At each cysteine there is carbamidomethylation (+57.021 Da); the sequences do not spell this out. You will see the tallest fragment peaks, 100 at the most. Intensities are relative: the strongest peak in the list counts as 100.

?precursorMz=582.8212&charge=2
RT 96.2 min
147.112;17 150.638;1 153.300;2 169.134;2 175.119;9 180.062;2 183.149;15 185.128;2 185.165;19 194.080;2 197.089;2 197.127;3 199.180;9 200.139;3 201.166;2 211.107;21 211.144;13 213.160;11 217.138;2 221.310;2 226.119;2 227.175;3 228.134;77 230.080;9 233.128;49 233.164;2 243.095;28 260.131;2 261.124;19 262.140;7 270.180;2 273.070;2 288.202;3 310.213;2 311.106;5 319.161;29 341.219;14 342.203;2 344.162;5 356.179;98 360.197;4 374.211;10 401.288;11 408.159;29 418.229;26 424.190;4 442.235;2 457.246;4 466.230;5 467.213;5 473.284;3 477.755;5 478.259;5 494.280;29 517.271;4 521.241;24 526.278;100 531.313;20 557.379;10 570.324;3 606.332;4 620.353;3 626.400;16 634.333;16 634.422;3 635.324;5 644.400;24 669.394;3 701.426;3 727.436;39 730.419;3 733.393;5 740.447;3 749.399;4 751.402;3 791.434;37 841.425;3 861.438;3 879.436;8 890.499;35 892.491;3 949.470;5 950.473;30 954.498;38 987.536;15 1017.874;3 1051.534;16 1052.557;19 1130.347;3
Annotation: y1 = 147.112; a2 = 183.149; b2 = 211.144; y2 = 262.140; int IVG = 270.180; y3 = 319.161; b3 = 374.211; int PYM[Oxidation] = 408.159; y4 = 418.229; int YM[Oxidation]I = 424.190; b4-CH4SO = 457.246; y8²⁺ = 477.755; y8²⁺ 13C = 478.259; y9-CH4SO²⁺ = 494.280; y9-H2O²⁺ = 517.271; b4 = 521.241; y9²⁺ = 526.278; y5 = 531.313; a5 = 606.332; y6-H2O = 626.400; b5 = 634.333; y6 = 644.400; y7-CH4SO = 727.436; int PYM[Oxidation]IIV = 733.393; y7 = 791.434; y8-CH4SO = 890.499; y8 = 954.498; y9 = 1051.534
Best candidate: IPYM[Oxidation]IIVGDK - 0.99
Mods: oxidation on M4
Formula: C54H89N11O15S
Error: +1.6 ppm
Cleavages seen: 9 of 9
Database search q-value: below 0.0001
Species: Bdellovibrio bacteriovorus
Observed mass: 1163.628 Da
Order taken from the database: none
Apparently also in the isolation window: VLAEEFIQGR/2 at m/z 581.32, with y1 = 175.119; b2 = 213.160; y3 = 360.197; y4 = 473.284; y5 = 620.353; y6 = 749.399; y8 = 949.470

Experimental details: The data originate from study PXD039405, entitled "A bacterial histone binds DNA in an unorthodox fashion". The sample was digested using trypsin. Precursor fragmentation: HCD.